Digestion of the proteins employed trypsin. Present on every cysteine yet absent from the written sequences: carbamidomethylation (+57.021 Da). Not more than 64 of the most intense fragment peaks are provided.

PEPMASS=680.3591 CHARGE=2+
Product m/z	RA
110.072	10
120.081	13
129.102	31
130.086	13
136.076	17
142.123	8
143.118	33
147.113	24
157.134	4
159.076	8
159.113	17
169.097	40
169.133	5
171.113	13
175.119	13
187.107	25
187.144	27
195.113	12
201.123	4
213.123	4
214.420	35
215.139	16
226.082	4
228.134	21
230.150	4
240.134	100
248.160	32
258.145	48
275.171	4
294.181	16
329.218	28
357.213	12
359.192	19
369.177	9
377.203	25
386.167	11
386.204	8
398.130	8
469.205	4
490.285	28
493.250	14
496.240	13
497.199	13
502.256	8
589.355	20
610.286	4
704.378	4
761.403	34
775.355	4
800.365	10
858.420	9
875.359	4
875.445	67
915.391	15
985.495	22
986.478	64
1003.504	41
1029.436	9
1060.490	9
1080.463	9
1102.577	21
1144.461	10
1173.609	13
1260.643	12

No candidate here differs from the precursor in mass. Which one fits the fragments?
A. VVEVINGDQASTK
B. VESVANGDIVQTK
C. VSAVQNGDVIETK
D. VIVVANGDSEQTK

C - VSAVQNGDVIETK. b and y ion matches: 3 for A, 3 for B, 16 for C and 3 for D.

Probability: 0.99
Identified fragments:
mz,ion
147.113,y1
248.160,y2
377.203,y3
490.285,y4
589.355,y5
704.378,y6
761.403,y7
875.445,y8
1003.504,y9
502.256,y9^2+
1102.577,y10
1173.609,y11
1260.643,y12
187.107,b2
258.145,b3
357.213,b4
129.102,y1-H2O
130.086,y1-NH3
359.192,y3-H2O
858.420,y8-NH3
985.495,y9-H2O
986.478,y9-NH3
493.250,y9-H2O^2+
169.097,b2-H2O
240.134,b3-H2O
159.113,a2
230.150,a3
329.218,a4
143.118,int AV-CO
159.076,int SA
171.113,int AV
228.134,int VQ
386.167,int NGDV
386.204,int SAVQ